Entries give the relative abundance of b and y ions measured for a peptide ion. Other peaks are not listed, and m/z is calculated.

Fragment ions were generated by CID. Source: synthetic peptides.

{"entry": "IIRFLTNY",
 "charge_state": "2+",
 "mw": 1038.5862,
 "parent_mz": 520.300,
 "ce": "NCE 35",
 "mz": [182.0812, 227.1754, 296.1241, 322.2181, 372.7420, 383.2765, 397.1718, 407.2163, 429.7634, 463.7584, 510.2558, 530.3449, 643.4290, 657.3243, 744.4767, 813.4254, 858.5196, 926.5094],
 "intensity": [67, 14, 28, 1, 7, 26, 49, 21, 100, 16, 21, 9, 74, 16, 62, 43, 78, 4],
 "assignment": ["y1", "b2", "y2", "b5(2+)", "b6(2+)", "b3", "y3", "y6(2+)", "b7(2+)", "y7(2+)", "y4", "b4", "b5", "y5", "b6", "y6", "b7", "y7"]}

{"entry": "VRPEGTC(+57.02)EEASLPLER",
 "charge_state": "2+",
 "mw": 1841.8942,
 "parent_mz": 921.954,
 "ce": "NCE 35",
 "mz": [304.1616, 353.2296, 417.2456, 465.2109, 482.2722, 514.2984, 522.2720, 529.7322, 539.2936, 565.2507, 602.2874, 608.7668, 627.3824, 640.3413, 652.8112, 665.3088, 681.3219, 713.8352, 714.4145, 745.8432, 770.3772, 785.4516, 794.3696, 800.3719, 834.8985, 872.4202, 914.4942, 929.4146, 1043.5367, 1058.4572, 1129.4943, 1203.5674, 1216.5262, 1304.6151, 1329.6104, 1361.6366, 1490.6792, 1539.7472, 1587.7319, 1668.7898],
 "intensity": [2, 2, 1, 2, 49, 50, 2, 3, 3, 4, 2, 65, 17, 4, 1, 25, 1, 2, 21, 2, 5, 99, 51, 11, 8, 8, 40, 16, 12, 57, 13, 17, 18, 8, 83, 98, 3, 8, 100, 61],
 "assignment": ["y2", "b3", "y3", "b8(2+)", "b4", "y4", "y9(2+)", "b9(2+)", "b5", "b10(2+)", "y10(2+)", "b11(2+)", "y5", "b6", "y11(2+)", "b12(2+)", "y12(2+)", "b13(2+)", "y6", "y13(2+)", "b14(2+)", "y7", "y14(2+)", "b7", "b15(2+)", "y15(2+)", "y8", "b8", "y9", "b9", "b10", "y10", "b11", "y11", "b12", "y12", "y13", "b14", "y14", "b15"]}

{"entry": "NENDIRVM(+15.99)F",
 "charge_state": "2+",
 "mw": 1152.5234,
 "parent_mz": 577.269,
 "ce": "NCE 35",
 "mz": [166.0863, 244.0928, 313.1216, 341.1913, 358.1357, 412.1901, 421.2118, 455.7262, 473.1627, 494.7295, 520.2475, 568.2912, 586.2467, 681.3752, 742.3478, 796.4022, 841.4163, 910.4451, 988.4517],
 "intensity": [3, 20, 18, 3, 6, 22, 5, 7, 18, 69, 7, 100, 6, 23, 21, 17, 24, 53, 3],
 "assignment": ["y1", "b2", "y2", "y5(2+)", "b3", "y3", "b7(2+)", "y7(2+)", "b4", "b8(2+)", "y8(2+)", "y4", "b5", "y5", "b6", "y6", "b7", "y7", "b8"]}

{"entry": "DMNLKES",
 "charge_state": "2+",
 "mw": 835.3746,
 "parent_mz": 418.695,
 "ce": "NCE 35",
 "mz": [235.0925, 247.0747, 295.6609, 301.6520, 361.1176, 363.1874, 366.1733, 474.2017, 476.2715, 590.3144, 602.2966, 731.3392],
 "intensity": [7, 33, 2, 1, 24, 24, 7, 18, 21, 100, 7, 30],
 "assignment": ["y2", "b2", "y5(2+)", "b5(2+)", "b3", "y3", "b6(2+)", "b4", "y4", "y5", "b5", "b6"]}

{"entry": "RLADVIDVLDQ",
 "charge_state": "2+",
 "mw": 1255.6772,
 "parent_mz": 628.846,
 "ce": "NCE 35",
 "mz": [262.1034, 334.7081, 341.2296, 375.1874, 392.2216, 441.7558, 456.2565, 474.2558, 498.2979, 555.3250, 589.2828, 668.4090, 702.3668, 783.4359, 801.4352, 882.5043, 987.4993, 995.5884, 1110.6154],
 "intensity": [35, 3, 4, 41, 7, 13, 7, 18, 29, 26, 30, 41, 16, 24, 9, 95, 1, 100, 41],
 "assignment": ["y2", "b6(2+)", "b3", "y3", "b7(2+)", "b8(2+)", "b4", "y4", "b9(2+)", "b5", "y5", "b6", "y6", "b7", "y7", "b8", "y9", "b9", "b10"]}

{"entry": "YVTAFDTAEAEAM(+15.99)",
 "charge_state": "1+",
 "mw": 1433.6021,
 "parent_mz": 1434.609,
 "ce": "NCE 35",
 "mz": [435.2238, 566.2126, 637.2498, 697.3192, 738.2974, 798.3668, 853.3244, 869.4039, 998.4465, 1000.3928, 1069.4836, 1071.4299, 1172.4775, 1198.5262, 1269.5634],
 "intensity": [4, 2, 4, 8, 10, 9, 6, 24, 46, 12, 66, 7, 11, 100, 87],
 "assignment": ["b4", "y5", "y6", "b6", "y7", "b7", "y8", "b8", "b9", "y9", "b10", "y10", "y11", "b11", "b12"]}

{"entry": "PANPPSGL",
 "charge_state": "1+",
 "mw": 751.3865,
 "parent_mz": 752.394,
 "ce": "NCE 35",
 "mz": [373.2082, 380.1928, 470.2609, 564.2776, 584.3038, 621.2991],
 "intensity": [7, 3, 100, 3, 22, 4],
 "assignment": ["y4", "b4", "y5", "b6", "y6", "b7"]}

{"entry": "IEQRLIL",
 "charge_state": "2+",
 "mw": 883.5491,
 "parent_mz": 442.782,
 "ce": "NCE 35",
 "mz": [132.1019, 243.1339, 245.1860, 257.6892, 320.6925, 358.2700, 371.1925, 377.2345, 386.2398, 514.3712, 527.2936, 640.3777, 642.4297, 753.4617, 771.4723],
 "intensity": [9, 33, 10, 1, 14, 7, 7, 100, 17, 7, 6, 38, 63, 67, 9],
 "assignment": ["y1", "b2", "y2", "y4(2+)", "b5(2+)", "y3", "b3", "b6(2+)", "y6(2+)", "y4", "b4", "b5", "y5", "b6", "y6"]}

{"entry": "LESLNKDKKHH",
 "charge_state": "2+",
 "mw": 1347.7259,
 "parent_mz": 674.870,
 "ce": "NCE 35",
 "mz": [243.1339, 293.1357, 396.7274, 421.2306, 443.2500, 453.7488, 510.2909, 528.8060, 549.3256, 553.8069, 557.2930, 597.3355, 618.3282, 664.3525, 685.3879, 792.4475, 800.4149, 906.4904, 928.5098, 1056.6047, 1106.6066, 1193.6637],
 "intensity": [6, 14, 5, 8, 2, 1, 1, 4, 48, 100, 2, 39, 22, 9, 1, 5, 49, 10, 26, 85, 3, 23],
 "assignment": ["b2", "y2", "y6(2+)", "y3", "b4", "y7(2+)", "y8(2+)", "b9(2+)", "y4", "y9(2+)", "b5", "b10(2+)", "y10(2+)", "y5", "b6", "y6", "b7", "y7", "b8", "b9", "y9", "b10"]}

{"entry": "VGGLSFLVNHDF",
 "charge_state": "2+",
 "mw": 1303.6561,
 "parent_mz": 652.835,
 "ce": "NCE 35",
 "mz": [214.1186, 281.1132, 327.2027, 414.2347, 418.1721, 446.2216, 489.7376, 512.7823, 532.2150, 546.2797, 561.3031, 570.2958, 574.7904, 603.3011, 631.2834, 674.3872, 744.3675, 773.4556, 887.4985, 891.4359, 978.4680, 1024.5575, 1139.5844, 1148.5735, 1205.5950],
 "intensity": [2, 6, 6, 3, 5, 1, 2, 9, 22, 4, 20, 100, 14, 4, 39, 7, 25, 9, 2, 19, 34, 12, 3, 4, 4],
 "assignment": ["b3", "y2", "b4", "b5", "y3", "y7(2+)", "y8(2+)", "b10(2+)", "y4", "y9(2+)", "b6", "b11(2+)", "y10(2+)", "y11(2+)", "y5", "b7", "y6", "b8", "b9", "y7", "y8", "b10", "b11", "y10", "y11"]}

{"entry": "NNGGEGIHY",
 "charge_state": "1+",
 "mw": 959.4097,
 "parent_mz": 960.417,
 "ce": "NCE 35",
 "mz": [319.1401, 432.2242, 489.2456, 529.2001, 618.2882, 642.2842, 675.3097, 732.3311, 779.3431, 846.3741],
 "intensity": [34, 3, 27, 2, 5, 7, 15, 39, 100, 16],
 "assignment": ["y2", "y3", "y4", "b6", "y5", "b7", "y6", "y7", "b8", "y8"]}

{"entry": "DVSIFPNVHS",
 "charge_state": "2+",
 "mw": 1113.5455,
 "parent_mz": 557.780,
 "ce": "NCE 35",
 "mz": [215.1026, 243.1088, 302.1347, 342.1772, 350.6743, 415.2187, 450.7323, 456.2201, 500.2665, 505.2587, 659.3399, 700.3413, 813.4254, 872.4512, 900.4574],
 "intensity": [12, 4, 9, 2, 3, 14, 17, 3, 3, 11, 2, 100, 12, 2, 35],
 "assignment": ["b2", "y2", "b3", "y3", "y6(2+)", "b4", "y8(2+)", "y4", "y9(2+)", "b9(2+)", "b6", "y6", "y7", "b8", "y8"]}

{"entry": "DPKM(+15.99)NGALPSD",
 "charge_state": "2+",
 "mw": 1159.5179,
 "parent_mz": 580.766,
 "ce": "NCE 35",
 "mz": [221.0768, 318.1296, 341.1819, 431.2137, 470.7315, 474.7264, 488.2173, 502.2508, 514.2475, 523.2527, 559.2722, 602.2603, 730.3188, 843.4029],
 "intensity": [4, 100, 1, 19, 7, 1, 2, 2, 14, 11, 5, 1, 15, 96],
 "assignment": ["y2", "y3", "b3", "y4", "b9(2+)", "y9(2+)", "b4", "y5", "b10(2+)", "y10(2+)", "y6", "b5", "b7", "b8"]}